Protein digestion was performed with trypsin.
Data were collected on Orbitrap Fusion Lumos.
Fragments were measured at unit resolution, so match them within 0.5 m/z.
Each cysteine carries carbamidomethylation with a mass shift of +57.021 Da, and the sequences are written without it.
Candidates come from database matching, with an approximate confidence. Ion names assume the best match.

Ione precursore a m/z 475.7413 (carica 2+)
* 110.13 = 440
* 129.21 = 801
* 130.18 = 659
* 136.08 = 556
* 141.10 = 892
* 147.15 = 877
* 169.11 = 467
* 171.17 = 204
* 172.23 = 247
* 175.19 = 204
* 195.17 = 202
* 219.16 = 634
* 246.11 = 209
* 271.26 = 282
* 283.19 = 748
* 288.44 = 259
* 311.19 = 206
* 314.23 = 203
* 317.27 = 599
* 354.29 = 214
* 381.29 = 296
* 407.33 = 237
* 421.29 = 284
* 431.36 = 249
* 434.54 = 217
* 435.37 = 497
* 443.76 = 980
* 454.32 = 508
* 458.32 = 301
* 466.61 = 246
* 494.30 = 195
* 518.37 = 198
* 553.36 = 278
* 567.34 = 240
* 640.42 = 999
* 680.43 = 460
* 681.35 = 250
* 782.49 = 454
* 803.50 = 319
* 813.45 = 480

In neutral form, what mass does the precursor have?
It is 949.468 Da, since (m/z − 1.00728) × 2 gives that value.

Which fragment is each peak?
640.42 -> y6; 147.15 -> y1; 129.21 -> y1-H2O; 283.19 -> a2; 317.27 -> y3; 136.08 -> imm Y; 454.32 -> y4; 110.13 -> imm H; 803.50 -> y7; 553.36 -> y5; 466.61 -> precursor-H2O^2+; 311.19 -> b2

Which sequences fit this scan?
M[Oxidation]YSVHGIK - secure, 99%

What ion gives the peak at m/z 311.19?
The signal at m/z 311.19 corresponds to b2, namely the first 2 residues (MY), charge 1+.

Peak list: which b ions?
b2.

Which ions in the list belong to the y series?
y1, y3, y4, y5, y6 and y7.

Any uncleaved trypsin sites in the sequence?
Missed cleavages: none.